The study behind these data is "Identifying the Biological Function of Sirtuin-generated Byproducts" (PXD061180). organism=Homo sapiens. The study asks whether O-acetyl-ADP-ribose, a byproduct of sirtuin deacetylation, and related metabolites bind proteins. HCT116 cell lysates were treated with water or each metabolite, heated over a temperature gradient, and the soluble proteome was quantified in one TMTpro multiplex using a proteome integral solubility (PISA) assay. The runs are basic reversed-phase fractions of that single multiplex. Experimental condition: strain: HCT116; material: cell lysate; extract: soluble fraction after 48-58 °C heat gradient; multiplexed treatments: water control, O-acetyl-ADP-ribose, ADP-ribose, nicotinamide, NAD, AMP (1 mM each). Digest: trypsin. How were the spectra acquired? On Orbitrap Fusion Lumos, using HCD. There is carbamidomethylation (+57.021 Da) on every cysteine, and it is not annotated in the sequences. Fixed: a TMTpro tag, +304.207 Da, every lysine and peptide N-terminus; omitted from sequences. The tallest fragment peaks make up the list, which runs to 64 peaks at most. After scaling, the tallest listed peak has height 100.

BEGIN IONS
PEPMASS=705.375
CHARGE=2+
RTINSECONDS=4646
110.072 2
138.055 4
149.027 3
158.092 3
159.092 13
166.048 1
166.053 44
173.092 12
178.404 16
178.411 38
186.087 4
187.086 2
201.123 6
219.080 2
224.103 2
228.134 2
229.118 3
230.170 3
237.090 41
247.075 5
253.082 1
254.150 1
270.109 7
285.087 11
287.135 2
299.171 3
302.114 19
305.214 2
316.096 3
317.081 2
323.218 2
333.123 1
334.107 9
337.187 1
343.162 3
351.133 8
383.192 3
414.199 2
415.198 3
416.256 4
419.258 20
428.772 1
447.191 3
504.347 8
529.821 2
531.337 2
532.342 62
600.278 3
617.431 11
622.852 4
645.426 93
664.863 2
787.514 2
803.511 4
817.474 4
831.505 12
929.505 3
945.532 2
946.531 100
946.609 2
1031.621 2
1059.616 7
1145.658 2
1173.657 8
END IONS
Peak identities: 158.092 (internal NA-CO), 159.092 (immonium W), 166.053 (y1), 173.092 (y2-CH4SO), 186.087 (internal NA), 201.123 (internal DI-CO), 219.080 (y2-H2O), 228.134 (internal IN), 229.118 (internal DI), 237.090 (y2), 287.135 (y3-CH4SO), 299.171 (internal INA), 302.114 (internal WD), 305.214 (cleaved tag), 333.123 (y3-H2O), 334.107 (y3-NH3), 343.162 (internal DIN), 351.133 (y3), 414.199 (internal DINA), 415.198 (internal IWD), 419.258 (b1), 447.191 (y4-NH3), 504.347 (a2), 532.342 (b2), 617.431 (a3), 645.426 (b3), 803.511 (a4), 831.505 (b4), 929.505 (b5-NH3), 946.531 (b5), 1031.621 (a6), 1059.616 (b6), 1145.658 (a7), 1173.657 (b7)
Likeliest peptide: NLIWDINAM[Oxidation] - 99%
PTMs: oxidation on M9; Calculated mass: 1408.7345 Da; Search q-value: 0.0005; Protein: Mediator of RNA polymerase II transcription subunit 30 (MED30, Q96HR3); Peptide ends: one end was not made by the enzyme